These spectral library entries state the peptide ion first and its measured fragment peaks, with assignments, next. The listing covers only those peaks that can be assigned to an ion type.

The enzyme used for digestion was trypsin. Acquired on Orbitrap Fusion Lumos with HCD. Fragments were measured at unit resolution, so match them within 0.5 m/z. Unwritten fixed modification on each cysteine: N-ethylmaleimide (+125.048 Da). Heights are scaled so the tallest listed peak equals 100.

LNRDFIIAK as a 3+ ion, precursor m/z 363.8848
(120.11,18%) [immonium F]
(129.11,34%) [y1-H2O]
(147.10,43%) [y1]
(200.19,9%) [a2 or y2-H2O]
(218.18,62%) [y2]
(250.01,10%) [b4²⁺]
(323.77,7%) [b5²⁺]
(331.25,53%) [y3]
(366.19,31%) [b3-H2O]
(431.91,17%) [y7²⁺]
(444.27,12%) [y4]
(472.05,20%) [b8²⁺]
(488.71,97%) [y8²⁺]
(499.18,39%) [b4]
(646.16,100%) [b5]
(759.31,47%) [b6]
How sure: near certain

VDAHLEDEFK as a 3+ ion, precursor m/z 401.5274
(119.99,13%) [immonium F]
(129.05,10%) [y1-H2O]
(147.09,15%) [y1]
(187.06,8%) [a2]
(215.11,4%) [b2]
(294.16,19%) [y2]
(459.18,48%) [y7²⁺]
(494.72,20%) [y8²⁺]
(552.09,100%) [y9²⁺]
(780.32,28%) [y6 or b7]
How sure: near certain

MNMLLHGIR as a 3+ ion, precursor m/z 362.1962
(104.12,75%) [immonium M]
(110.06,45%) [immonium H]
(175.17,39%) [y1]
(241.67,53%) [y4²⁺]
(246.04,43%) [b2]
(298.17,58%) [y5²⁺]
(354.73,43%) [y6²⁺]
(420.16,30%) [y7²⁺]
(477.06,51%) [y8²⁺]
(482.15,100%) [y4]
(595.17,100%) [y5]
(708.30,65%) [y6]
How sure: near certain